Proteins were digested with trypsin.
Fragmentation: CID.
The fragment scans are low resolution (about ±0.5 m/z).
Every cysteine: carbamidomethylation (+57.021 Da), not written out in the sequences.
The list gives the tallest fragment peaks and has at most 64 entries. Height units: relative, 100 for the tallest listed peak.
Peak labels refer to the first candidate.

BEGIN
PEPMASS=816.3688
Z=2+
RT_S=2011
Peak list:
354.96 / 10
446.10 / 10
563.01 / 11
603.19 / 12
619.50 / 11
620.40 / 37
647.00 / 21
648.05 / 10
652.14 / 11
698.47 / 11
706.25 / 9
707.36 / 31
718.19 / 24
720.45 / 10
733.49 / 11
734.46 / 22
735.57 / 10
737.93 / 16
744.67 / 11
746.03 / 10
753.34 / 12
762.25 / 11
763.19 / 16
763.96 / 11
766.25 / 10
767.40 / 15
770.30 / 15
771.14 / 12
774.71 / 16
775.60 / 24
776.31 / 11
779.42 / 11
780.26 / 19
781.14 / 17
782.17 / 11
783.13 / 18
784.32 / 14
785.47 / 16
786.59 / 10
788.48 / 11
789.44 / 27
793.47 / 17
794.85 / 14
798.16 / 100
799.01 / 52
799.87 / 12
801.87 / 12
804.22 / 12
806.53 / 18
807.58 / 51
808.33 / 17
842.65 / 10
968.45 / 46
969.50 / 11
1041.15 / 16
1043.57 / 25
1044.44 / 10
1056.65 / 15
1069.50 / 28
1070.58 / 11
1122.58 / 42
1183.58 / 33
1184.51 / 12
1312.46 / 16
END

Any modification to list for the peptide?
None.

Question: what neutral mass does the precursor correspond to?
In daltons, 1630.723, from (m/z − 1.00728) × 2.

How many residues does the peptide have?
Length: 15 residues.

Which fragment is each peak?
620.40 [y6], 707.36 [y7], 807.58 [precursor-H2O²⁺], 968.45 [y9], 969.50 [y9+i], 1069.50 [y10], 1070.58 [y10+i], 1183.58 [y11], 1184.51 [y11+i], 1312.46 [y12]

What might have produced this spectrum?
1) YGVENTCTSGSTLSR	99%

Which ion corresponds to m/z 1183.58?
That peak, m/z 1183.58, is y11: the last 11 residues (NTCTSGSTLSR), charge 1+.

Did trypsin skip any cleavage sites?
No missed cleavages.

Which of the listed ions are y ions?
y6, y7, y9, y10, y11 and y12.